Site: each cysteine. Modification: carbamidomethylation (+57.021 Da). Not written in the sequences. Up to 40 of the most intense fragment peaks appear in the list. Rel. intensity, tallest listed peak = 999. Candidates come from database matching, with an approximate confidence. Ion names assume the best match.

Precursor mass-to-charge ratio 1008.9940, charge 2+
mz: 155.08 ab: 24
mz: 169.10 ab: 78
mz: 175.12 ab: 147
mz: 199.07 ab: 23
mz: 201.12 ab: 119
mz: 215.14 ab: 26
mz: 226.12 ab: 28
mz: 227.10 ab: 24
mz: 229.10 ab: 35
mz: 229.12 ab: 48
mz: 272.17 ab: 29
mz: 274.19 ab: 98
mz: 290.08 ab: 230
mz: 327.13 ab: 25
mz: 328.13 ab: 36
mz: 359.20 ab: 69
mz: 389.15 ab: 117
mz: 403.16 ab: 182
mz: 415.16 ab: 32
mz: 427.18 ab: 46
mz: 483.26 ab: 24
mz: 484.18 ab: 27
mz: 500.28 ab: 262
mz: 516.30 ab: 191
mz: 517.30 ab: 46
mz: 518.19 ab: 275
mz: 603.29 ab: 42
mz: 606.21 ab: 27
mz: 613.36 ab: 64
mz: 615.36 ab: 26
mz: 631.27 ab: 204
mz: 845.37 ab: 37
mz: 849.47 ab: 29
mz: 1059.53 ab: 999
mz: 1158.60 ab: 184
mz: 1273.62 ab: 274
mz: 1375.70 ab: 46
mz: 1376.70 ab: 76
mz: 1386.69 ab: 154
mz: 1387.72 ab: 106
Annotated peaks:
mz,ion
175.12,y1 +R
274.19,y2 +V
500.28,y4 +PE
613.36,y5 +L
1059.53,y9
1158.60,y10 +V
1273.62,y11 +D
229.12,b2 +DI
389.15,b3 +C
518.19,b4 +E
631.27,b5 +L
483.26,y4-NH3
201.12,a2
227.10,internal PE
229.10,internal PM
290.08,internal CE
403.16,internal ICE
Candidates: {"DICELLDVPMSMLPEVR": "99%"}
Mods: only the fixed ones; Elemental formula: C86H145N21O28S3; Calculated monoisotopic mass: 2015.9730 Da; Precursor error: +0.2 ppm; Matched intensity: 73%; Cleavages seen: 11 of 16; From protein: Glycerol kinase (glpK, Q5LWR1); Species: Ruegeria pomeroyi; Residues the ladder does not order: D1-I2, P9-M12, P14-E15

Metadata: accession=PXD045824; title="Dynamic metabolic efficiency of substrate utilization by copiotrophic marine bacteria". The study's record names Alteromonas macleodii and Ruegeria pomeroyi DSS-3. The proteins underwent trypsin digestion. The mass spectrometer was Orbitrap Fusion.